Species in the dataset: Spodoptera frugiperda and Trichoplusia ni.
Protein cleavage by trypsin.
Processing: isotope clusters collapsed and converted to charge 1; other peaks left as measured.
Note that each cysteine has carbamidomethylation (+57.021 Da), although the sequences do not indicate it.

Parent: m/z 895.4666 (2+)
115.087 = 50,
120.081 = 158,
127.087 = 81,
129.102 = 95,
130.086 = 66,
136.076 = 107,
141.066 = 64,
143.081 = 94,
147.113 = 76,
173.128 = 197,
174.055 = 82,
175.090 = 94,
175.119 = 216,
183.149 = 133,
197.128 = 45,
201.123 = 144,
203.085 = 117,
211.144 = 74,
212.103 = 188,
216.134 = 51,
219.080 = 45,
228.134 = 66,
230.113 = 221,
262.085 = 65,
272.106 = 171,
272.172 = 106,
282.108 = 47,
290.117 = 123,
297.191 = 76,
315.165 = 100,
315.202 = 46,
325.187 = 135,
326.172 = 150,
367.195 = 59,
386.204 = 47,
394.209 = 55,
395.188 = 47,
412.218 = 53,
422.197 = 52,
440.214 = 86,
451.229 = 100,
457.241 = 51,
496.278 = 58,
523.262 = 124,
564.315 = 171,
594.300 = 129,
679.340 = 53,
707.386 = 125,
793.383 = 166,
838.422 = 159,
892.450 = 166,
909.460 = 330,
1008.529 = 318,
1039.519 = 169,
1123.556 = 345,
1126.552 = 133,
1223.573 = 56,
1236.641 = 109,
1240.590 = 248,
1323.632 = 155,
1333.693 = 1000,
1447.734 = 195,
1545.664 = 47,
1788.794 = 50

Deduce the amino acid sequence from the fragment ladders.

In neutral form, the 2+ precursor at m/z 895.4666 has a mass of 1788.919 Da.

y ladder, starting at 19.018 for water plus a proton, read from the C-terminus:
y1 175.119: +156.101 = R
y? 523.262: +348.143 = unidentified residues
y? 594.300: +71.038 = A
y? 707.386: +113.086 = L/I
y? 838.422: +131.036 = M
y? 909.460: +71.038 = A
y? 1008.529: +99.069 = V
y? 1123.556: +115.027 = D
y? 1236.641: +113.085 = L/I
y? 1333.693: +97.052 = P
y? 1447.734: +114.041 = N
Last y ion to whole peptide (MH+): 342.19 = perhaps R + W (order unknown)

b ions: N-terminus first, starting mass one proton (1.007):
b2 143.081: +142.074 = perhaps A + A
b3 230.113: +87.032 = S
b5 457.241: +227.128 = perhaps A + R, or L/I + N, or Q + V (order unknown)

Across the two ladders, b 230.113 to the complement of y 1447.734: 113.09 = L/I

Sequence with mass gaps: [142.074 Da]SLNPLDVAMLA[348.143 Da]R. Read L as L or I.

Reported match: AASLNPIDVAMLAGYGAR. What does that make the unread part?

142.074 = AA (calculated 142.074)
348.143 = GYGA (calculated 348.143)
The whole peptide comes to 1788.919 Da, against 1788.919 measured.

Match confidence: 99%
Peak annotations: a2 = 115.087, imm Y = 136.076, b2 = 143.081, int. SL-CO = 173.128, int. AM-CO = 175.090, y1 = 175.119, int. PI-CO = 183.149, int. SL = 201.123, int. AM = 203.085, int. PI = 211.144, b3-H2O = 212.103, int. LN = 228.134, b3 = 230.113, int. SLN = 315.165, b4-H2O = 325.187, int. PID = 326.172, int. ASLN = 386.204, int. SLNP = 412.218, b5-NH3 = 440.214, b5 = 457.241, int. PIDVA = 496.278, y5 = 523.262, y6 = 594.300, y7 = 707.386, y8 = 838.422, y9 = 909.460, y10 = 1008.529, y11 = 1123.556, y12 = 1236.641, y13 = 1333.693, y14 = 1447.734